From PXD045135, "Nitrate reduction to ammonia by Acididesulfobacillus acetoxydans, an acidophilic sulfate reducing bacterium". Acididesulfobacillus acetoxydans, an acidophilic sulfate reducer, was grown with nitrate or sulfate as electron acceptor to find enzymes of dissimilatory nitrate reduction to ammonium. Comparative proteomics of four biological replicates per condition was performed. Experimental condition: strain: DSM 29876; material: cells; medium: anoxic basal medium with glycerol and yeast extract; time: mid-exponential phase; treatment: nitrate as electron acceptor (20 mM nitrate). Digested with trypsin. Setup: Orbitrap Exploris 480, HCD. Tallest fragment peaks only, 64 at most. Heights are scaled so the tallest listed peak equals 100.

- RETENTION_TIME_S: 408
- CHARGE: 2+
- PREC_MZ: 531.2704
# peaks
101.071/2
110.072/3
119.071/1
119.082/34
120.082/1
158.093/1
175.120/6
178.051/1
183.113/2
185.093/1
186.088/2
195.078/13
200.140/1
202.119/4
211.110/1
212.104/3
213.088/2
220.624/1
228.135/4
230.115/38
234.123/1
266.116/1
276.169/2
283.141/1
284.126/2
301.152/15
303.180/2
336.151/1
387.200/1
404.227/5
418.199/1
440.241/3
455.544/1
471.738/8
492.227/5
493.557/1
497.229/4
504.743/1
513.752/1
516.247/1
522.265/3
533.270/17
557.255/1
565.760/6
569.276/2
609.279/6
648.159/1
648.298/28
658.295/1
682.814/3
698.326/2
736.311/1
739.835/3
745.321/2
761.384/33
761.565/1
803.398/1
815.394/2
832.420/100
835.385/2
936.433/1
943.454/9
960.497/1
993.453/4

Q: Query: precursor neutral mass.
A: 1060.526 Da, i.e. (m/z − 1.00728) × 2.

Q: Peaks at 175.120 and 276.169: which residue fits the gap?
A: Delta = 101.049; match: threonine (T) (residue mass 101.048).

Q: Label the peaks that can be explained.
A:
y1 +R 175.120
y2 +T 276.169
y3 +Q 404.227
y4 +E 533.270
y5 +D 648.298
y6 +L 761.384
y7 +A 832.420
b2 +TQ 230.115
b3 +A 301.152
y1-NH3 158.093
y3-NH3 387.200
y4-NH3 516.247
y7-NH3 815.394
y8-NH3 943.454
y8-H2O++ 471.738
b2-H2O 212.104
b2-NH3 213.088
b3-H2O 283.141
b3-NH3 284.126
a2 202.119
precursor-H2O++ 522.265
immonium Q 101.071

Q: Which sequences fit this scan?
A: TQALDEQTR
Chance of being right: 99%
Likely co-fragmented peptide: LNFSHGTHEEHGAR (3+, m/z 531.25): b2 228.135, y3 303.180, y4 440.241, y6 698.326, y7 835.385, y8 936.433, y9 993.453